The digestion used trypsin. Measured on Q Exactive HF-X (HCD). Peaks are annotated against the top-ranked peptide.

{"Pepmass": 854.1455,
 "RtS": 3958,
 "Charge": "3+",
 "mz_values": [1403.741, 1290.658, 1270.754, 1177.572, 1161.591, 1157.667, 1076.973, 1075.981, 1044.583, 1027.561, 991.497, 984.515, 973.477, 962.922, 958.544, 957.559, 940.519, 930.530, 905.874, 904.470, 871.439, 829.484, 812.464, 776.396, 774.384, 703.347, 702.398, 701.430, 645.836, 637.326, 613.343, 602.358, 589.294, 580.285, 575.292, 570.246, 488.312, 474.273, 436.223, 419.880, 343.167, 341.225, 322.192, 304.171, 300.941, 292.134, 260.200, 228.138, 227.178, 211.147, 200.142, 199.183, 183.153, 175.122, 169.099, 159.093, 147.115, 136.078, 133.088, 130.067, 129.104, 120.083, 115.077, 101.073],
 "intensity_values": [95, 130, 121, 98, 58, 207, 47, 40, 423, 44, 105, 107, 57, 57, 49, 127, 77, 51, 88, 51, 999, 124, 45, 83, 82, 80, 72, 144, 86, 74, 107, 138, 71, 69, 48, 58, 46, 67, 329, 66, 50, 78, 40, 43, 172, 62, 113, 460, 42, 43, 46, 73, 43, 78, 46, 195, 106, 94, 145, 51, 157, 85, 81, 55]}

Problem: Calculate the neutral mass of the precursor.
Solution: First m/z − 1.00728, then × 3: 2559.415 Da.

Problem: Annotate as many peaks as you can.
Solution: 147.115 = y(1) +K; 260.200 = y(2) +L; 488.312 = y(4) +EV; 602.358 = y(5) +N; 701.430 = y(6) +V; 829.484 = y(7) +Q; 957.559 = y(8) +Q; 1044.583 = y(9) +S; 1157.667 = y(10) +L; 1270.754 = y(11) +L; 613.343 = b(5); 776.396 = b(6) +Y; 904.470 = b(7) +Q; 991.497 = b(8) +S; 1177.572 = b(9) +W; 589.294 = b(9)^2; 1290.658 = b(10) +L; 645.836 = b(10)^2; 1403.741 = b(11) +L; 129.104 = y(1)-H2O; 812.464 = y(7)-NH3; 940.519 = y(8)-NH3; 1027.561 = y(9)-NH3; 973.477 = b(8)-H2O; 580.285 = b(9)-H2O^2; 637.326 = b(10)-NH3^2; 343.167 = internal VNE; 101.073 = imm(Q); 136.078 = imm(Y); 159.093 = imm(W)

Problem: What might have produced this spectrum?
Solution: KNQELYQSWLLLSQQVNEVLK (prob. 99%)